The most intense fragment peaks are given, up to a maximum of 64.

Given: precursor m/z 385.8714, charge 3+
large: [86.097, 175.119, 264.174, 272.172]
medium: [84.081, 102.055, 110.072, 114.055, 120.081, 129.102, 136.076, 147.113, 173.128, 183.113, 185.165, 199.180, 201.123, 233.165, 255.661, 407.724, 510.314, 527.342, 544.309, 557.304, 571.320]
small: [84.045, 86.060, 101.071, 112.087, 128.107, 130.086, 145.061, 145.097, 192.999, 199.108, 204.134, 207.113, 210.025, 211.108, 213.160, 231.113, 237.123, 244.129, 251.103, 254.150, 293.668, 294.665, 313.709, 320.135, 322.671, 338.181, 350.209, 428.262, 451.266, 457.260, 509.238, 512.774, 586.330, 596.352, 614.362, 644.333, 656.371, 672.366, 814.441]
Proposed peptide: [+42.0106]-AEVDISHSKK
Confidence: confident, 99%
Molecular formula: C49H82N14O18
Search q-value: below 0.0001
Residues whose order the peaks leave open: S6-K9
Labelled peaks: 84.05 is imm. E-H2O | 84.08 is imm. K-NH3 | 86.06 is a1 | 86.10 is imm. L/I | 102.06 is imm. E | 110.07 is imm. H | 114.06 is b1 | 129.10 is y1-H2O | 130.09 is y1-NH3 | 147.11 is y1 | 293.67 is y5(2+) | 338.18 is int(ISH) | 350.21 is y6(2+) | 407.72 is y7(2+) | 457.26 is y8(2+) | 512.77 is y9-H2O(2+) | 586.33 is y5 | 814.44 is y7

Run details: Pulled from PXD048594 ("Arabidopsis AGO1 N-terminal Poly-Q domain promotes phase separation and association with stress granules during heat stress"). Sample from Arabidopsis thaliana. Experimental condition: material: seedlings, GFP immunoprecipitate. Enzymatic digestion was performed using trypsin. Data were collected on Q Exactive Plus.